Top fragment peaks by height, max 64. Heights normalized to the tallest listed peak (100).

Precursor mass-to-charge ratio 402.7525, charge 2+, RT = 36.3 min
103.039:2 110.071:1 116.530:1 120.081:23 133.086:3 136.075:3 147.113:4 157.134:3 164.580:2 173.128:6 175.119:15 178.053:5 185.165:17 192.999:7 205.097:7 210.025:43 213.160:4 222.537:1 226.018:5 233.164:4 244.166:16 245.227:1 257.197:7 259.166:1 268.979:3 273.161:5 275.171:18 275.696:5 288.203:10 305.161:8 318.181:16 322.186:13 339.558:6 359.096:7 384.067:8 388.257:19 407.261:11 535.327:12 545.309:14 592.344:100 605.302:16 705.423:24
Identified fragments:
ion	m/z
y1 +K	147.113
y3 +AG	275.171
y4 +L	388.257
y5 +F	535.327
y6 +G	592.344
y7 +L	705.423
b2 +VL	213.160
a2	185.165
internal-GF	205.097
internal-LGF	318.181
imm F	120.081
Top hit: VLGFLAGK
Confidence: high
Modified residues: none
Theoretical neutral mass: 803.4905 Da
Matched intensity: 51%
Cleavages seen: 6 of 7
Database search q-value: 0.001
Protein match: Nucleoside phosphorylase domain-containing protein (CHLRE_03g162550v5, A0A2K3DWH6)
Species: Chlamydomonas reinhardtii
Order taken from the database: A6-G7

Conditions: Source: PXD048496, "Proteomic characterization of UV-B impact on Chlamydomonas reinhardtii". Source species: Chlamydomonas reinhardtii. Digestion protease: trypsin. The data come from Q Exactive HF.